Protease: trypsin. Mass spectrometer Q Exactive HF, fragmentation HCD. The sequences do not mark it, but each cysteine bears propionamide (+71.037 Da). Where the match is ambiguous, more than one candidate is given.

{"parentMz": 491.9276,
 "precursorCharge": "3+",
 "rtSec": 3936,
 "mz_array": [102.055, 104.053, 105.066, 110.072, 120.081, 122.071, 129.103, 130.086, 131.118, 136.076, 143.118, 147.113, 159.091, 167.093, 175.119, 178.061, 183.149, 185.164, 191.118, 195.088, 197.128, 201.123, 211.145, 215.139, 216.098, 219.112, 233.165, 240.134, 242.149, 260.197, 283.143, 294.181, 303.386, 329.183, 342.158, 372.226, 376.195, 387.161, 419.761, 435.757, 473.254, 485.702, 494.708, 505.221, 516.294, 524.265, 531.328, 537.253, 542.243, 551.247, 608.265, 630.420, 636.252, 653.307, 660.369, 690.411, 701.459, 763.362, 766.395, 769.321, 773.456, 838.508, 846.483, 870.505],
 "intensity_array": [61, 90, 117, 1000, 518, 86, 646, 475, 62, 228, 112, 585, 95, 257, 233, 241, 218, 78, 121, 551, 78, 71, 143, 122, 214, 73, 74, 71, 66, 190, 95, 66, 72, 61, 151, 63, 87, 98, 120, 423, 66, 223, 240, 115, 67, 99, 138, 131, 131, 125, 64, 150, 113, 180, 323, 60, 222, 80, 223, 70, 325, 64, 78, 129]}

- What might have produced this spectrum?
  GHFYMHAGSLLLK [99%]

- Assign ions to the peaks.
  104.053 is M immonium, 110.072 is H immonium, 120.081 is F immonium, 129.103 is y1-H2O, 130.086 is y1-NH3, 136.076 is Y immonium, 147.113 is y1, 167.093 is a2, 195.088 is b2, 201.123 is internal SL, 216.098 is internal AGS, 260.197 is y2, 329.183 is internal AGSL, 342.158 is b3, 387.161 is b6^2+, 419.761 is y8^2+, 485.702 is b9-H2O^2+, 494.708 is b9^2+, 505.221 is b4, 542.243 is b10-H2O^2+, 551.247 is b10^2+, 630.420 is y6, 701.459 is y7, 838.508 is y8